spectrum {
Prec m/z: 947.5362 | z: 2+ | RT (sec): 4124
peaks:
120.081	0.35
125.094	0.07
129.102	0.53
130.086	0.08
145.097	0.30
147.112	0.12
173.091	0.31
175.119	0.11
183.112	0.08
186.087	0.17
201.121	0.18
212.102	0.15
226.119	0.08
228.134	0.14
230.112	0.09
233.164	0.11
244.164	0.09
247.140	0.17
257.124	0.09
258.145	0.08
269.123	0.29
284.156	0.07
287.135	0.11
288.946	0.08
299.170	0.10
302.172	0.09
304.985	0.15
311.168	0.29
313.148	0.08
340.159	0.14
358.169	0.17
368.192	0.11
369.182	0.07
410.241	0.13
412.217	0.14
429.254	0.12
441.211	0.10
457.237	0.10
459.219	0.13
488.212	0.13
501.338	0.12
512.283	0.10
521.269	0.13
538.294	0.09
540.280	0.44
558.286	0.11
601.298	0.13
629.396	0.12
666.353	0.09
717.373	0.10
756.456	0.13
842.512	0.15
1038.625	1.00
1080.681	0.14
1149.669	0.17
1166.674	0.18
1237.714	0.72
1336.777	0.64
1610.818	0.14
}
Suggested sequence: TAGQTVVAQPVNVQQLLK
Confidence: 99%
Mods: none | Calculated monoisotopic mass: 1893.0684 Da | Explained intensity: 72% | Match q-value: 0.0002 | From protein: E1A-binding protein p400 (Ep400, Q8CHI8) | Observed mass: 1893.058 Da
Ions assigned:
m/z 1038.625: y9
m/z 1237.714: y11
m/z 1336.777: y12
m/z 129.102: y1-18
m/z 540.280: b6-18
m/z 173.091: b2
m/z 145.097: a2
m/z 269.123: internal GQT-18
m/z 311.168: internal PVN
m/z 201.121: internal TV
m/z 1166.674: y10
m/z 358.169: b4
m/z 186.087: internal GQ
m/z 1149.669: y10-17
m/z 212.102: b3-18
m/z 842.512: y7
m/z 340.159: b4-18
m/z 228.134: internal VQ
m/z 459.219: b5
m/z 410.241: internal PVNV
m/z 629.396: y5
m/z 501.338: y4
m/z 147.112: y1
m/z 287.135: internal GQT
m/z 558.286: b6
m/z 441.211: b5-18
m/z 299.170: internal VAQ
m/z 230.112: b3
m/z 666.353: internal PVNVQQ
m/z 257.124: internal QQ
m/z 538.294: internal PVNVQ
m/z 183.112: internal TV-18
m/z 226.119: internal QP
m/z 130.086: y1-17

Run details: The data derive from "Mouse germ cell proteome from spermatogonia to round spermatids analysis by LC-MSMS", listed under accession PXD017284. Species sampled: Mus musculus. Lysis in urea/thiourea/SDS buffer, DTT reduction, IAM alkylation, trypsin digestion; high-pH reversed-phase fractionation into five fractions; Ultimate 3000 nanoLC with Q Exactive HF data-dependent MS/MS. Experimental condition: material: male germ cells; fraction: fraction 5. The digestion used trypsin. MS/MS on Q Exactive HF, fragmentation by HCD.